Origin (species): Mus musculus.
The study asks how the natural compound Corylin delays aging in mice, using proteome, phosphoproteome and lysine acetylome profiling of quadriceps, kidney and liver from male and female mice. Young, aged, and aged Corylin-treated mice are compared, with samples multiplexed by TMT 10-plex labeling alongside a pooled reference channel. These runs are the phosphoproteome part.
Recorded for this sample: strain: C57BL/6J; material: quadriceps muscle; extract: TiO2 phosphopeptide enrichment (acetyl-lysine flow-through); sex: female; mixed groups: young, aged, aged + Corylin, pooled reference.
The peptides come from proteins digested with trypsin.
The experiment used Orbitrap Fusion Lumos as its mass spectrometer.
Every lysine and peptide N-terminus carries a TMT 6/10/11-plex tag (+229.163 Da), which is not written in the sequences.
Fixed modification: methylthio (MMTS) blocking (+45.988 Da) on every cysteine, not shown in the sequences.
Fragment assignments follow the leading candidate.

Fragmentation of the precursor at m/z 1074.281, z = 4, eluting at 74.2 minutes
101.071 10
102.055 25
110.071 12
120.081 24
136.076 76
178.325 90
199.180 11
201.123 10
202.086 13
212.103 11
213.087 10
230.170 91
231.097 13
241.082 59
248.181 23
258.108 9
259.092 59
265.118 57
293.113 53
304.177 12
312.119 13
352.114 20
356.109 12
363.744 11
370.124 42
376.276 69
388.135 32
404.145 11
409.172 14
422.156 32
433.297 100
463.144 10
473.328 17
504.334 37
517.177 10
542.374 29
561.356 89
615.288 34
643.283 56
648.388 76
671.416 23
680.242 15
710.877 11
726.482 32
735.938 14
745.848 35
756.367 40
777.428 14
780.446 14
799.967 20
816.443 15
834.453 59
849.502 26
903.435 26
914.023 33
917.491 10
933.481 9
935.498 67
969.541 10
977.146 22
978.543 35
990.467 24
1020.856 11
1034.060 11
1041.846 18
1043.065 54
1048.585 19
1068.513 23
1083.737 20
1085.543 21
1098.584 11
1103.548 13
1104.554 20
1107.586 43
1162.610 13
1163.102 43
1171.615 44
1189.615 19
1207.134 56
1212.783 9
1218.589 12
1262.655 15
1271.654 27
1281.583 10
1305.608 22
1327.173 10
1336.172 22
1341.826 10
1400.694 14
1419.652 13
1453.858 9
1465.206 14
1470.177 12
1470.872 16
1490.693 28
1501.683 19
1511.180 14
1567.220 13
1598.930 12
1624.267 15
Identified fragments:
230.170 intact tag
136.076 immonium Y
376.276 y1
1207.134 y16++
1043.065 y13++
1171.615 y15++
1107.586 y14++
1163.102 y15-NH3++
370.124 int EEE-H2O
978.543 y12++
914.023 y11++
388.135 int EEE
422.156 int YEE
726.482 y4
542.374 y5++
1271.654 y17++
849.502 y10++
102.055 immonium E
671.416 y7++
1336.172 y18++
977.146 y20+++
799.967 y9++
1083.737 y5
473.328 y2
1470.872 y8
1262.655 y17-H2O++
735.938 y8++
1465.206 y20++
1400.694 y19++
1162.610 y15-H2O++
1218.589 b8-H2O
1598.930 y9
404.145 int YEE-H2O
1098.584 y14-H2O++
363.744 y4++
1034.060 y13-H2O++
1327.173 y18-H2O++
1341.826 y7
101.071 immonium Q
969.541 y12-H2O++
517.177 int EEEE
1212.783 y6
Potential peptides: {"TEQVEEQYEEEEEAQEEEEVQEEEKPRPK": 0.90}
Chemical formula: C173[13C]12H288N41[15N]3O72 | Protein's organism: Mus musculus | Neutral mass: 4293.095 Da | Cleavage: one end was not made by the enzyme | Stretches of unproven order: T1-E9, P26-R27